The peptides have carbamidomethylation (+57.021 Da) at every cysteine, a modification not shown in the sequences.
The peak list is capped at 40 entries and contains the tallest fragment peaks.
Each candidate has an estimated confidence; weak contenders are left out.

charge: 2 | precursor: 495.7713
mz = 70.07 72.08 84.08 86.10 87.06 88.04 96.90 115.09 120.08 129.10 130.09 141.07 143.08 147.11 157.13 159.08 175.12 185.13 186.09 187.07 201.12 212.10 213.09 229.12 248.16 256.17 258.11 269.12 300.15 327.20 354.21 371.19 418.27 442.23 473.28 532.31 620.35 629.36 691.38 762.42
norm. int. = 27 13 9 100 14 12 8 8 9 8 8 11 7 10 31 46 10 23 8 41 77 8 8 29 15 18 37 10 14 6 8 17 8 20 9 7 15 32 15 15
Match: DLAAFQVAR 99%
Formula: C44H71N13O13; Theoretical neutral mass: 989.5294 Da; Explained intensity: 55%; Bond coverage: 5 of 8; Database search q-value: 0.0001; Observed mass: 989.528 Da
Annotation:
- Imm-V, 72.08
- Imm-L/I, 86.10
- a1, 88.04
- internal-AA-CO, 115.09
- Imm-F, 120.08
- internal-AA, 143.08
- internal-LA-CO, 157.13
- y1, 175.12
- internal-LA, 185.13
- a2, 201.12
- b2, 229.12
- internal-LAA, 256.17
- b3, 300.15
- b4, 371.19
- y4, 473.28
- y5, 620.35
- y6, 691.38
- y7, 762.42

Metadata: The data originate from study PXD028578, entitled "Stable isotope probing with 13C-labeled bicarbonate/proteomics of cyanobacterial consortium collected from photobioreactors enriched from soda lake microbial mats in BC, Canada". Recorded for this sample: organism: cyanobacterial consortium (Candidatus Phormidium alkaliphilum with heterotrophic bacteria); material: cell pellet; treatment: 13C-bicarbonate (2% 13C); setting: stirred photobioreactor, 16:8 h light:dark. Protein cleavage by trypsin. The peptide ions were fragmented by HCD; the mass spectrometer was Q Exactive.